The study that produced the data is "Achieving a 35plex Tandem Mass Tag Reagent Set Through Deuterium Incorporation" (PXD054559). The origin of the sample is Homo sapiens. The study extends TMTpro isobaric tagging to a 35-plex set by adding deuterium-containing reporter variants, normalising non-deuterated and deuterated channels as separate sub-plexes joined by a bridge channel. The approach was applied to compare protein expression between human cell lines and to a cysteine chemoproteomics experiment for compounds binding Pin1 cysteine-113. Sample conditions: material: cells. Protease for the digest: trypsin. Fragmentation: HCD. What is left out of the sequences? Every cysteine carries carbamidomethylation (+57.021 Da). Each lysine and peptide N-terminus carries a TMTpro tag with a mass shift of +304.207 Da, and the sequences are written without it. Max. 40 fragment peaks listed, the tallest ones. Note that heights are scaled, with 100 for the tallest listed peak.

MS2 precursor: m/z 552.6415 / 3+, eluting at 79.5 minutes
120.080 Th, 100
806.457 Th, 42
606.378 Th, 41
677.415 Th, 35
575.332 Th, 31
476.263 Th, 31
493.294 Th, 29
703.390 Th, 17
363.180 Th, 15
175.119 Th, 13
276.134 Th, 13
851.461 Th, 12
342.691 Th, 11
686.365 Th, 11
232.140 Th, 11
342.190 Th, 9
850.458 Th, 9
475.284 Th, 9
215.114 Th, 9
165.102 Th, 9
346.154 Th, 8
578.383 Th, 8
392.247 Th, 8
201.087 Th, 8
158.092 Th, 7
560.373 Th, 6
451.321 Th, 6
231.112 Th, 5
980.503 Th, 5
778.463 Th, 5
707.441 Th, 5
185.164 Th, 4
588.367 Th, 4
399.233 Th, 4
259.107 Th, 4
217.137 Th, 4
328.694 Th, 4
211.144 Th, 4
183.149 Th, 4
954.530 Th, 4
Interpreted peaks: y1 175.119, y2 232.140, y3 363.180, y4 476.263, y5 575.332, y6 703.390, y7 850.458, b1 392.247, b2 493.294, b3 606.378, b4 677.415, b5 806.457, y1-NH3 158.092, y2-NH3 215.114, y3-NH3 346.154, y6-NH3 686.365, b2-H2O 475.284, b3-H2O 588.367, a3 578.383, a5 778.463, int AE 201.087, int FQ 276.134, imm F 120.080
ID: STLAEFQVIMGR
Match probability: 99%
Formula: C67[13C]7H123N17[15N]2O21S; Precursor mass error: -0.6 ppm; Explained intensity: 82%; Backbone bonds with an ion: 11 of 11; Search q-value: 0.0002; From protein: TRPM8 channel-associated factor 1 (TCAF1, Q9Y4C2); Species: Homo sapiens; Order not shown by the fragments: none